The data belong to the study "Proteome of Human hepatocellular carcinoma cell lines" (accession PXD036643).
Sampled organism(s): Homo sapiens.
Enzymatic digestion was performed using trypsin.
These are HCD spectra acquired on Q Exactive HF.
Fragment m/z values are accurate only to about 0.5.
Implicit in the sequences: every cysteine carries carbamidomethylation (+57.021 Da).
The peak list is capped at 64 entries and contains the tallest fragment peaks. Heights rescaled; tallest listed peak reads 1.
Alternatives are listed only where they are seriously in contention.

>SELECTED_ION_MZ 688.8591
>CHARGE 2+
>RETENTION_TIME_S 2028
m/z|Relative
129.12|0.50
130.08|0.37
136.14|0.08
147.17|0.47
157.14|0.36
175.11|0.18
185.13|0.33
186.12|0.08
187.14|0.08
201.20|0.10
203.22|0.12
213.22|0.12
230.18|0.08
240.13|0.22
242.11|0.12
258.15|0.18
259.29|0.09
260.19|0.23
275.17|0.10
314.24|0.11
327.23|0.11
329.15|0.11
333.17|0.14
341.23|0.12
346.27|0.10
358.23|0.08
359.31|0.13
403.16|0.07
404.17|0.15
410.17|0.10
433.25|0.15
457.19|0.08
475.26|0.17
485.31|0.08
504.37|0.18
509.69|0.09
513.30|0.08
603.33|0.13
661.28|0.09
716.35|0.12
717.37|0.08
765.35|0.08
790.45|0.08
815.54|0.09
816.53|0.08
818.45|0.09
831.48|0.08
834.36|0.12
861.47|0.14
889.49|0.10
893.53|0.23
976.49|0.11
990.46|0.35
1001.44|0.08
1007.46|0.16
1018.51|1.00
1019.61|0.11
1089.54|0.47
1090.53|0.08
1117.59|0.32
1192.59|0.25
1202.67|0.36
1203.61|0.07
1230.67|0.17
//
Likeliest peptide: EEKRSTSLSSPR, firm, 98%
Chemical formula: C55H97N19O22; Calculated monoisotopic mass: 1375.7056 Da; Precursor mass error: -1.4 ppm; Explained intensity: 30%; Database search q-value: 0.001; Species: Homo sapiens
Annotated peaks: y1-H2O 157.14 | y1 175.11 | y3-H2O 341.23 | y3 or a3 359.31 | a7 790.45 | b7 818.45 | y8 834.36 | y9 990.46 | b9-NH3 1001.44 | b9 1018.51 | b9 iso1 1019.61 | b11 1202.67 | b11 iso1 1203.61 | y11-NH3 1230.67